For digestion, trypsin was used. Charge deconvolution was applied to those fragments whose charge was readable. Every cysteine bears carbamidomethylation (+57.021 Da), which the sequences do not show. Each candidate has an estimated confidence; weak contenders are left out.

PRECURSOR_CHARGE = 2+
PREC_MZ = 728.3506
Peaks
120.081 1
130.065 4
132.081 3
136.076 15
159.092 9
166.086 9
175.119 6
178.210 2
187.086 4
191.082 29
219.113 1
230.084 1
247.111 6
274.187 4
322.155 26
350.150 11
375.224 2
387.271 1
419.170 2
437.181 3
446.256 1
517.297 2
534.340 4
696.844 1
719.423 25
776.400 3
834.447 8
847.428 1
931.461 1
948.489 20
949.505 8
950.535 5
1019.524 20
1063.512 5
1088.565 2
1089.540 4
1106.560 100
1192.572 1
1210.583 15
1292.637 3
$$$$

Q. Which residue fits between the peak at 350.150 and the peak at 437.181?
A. gap=87.031; residue=serine (S); residue mass=87.032

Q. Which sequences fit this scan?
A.
#1 YWSANDGQFLVR, probability 0.90

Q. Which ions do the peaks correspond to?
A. 1106.560 is y10+, 322.155 is a2+, 719.423 is y6+, 1019.524 is y9+, 948.489 is y8+, 136.076 is Imm-Y, 350.150 is b2+, 159.092 is Imm-W, 834.447 is y7+, 175.119 is y1+, 534.340 is y4+, 1089.540 is y10-NH3+, 274.187 is y2+, 1292.637 is y11+, 437.181 is b3+, 419.170 is b3-H2O+, 931.461 is y8-NH3+, 387.271 is y3+, 120.081 is Imm-F

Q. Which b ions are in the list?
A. b2 and b3.

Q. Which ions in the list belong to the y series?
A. y1, y2, y3, y4, y6, y7, y8, y9, y10 and y11.

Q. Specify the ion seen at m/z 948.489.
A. Identity of m/z 948.489: y8+ - the last 8 residues (NDGQFLVR), charge 1+.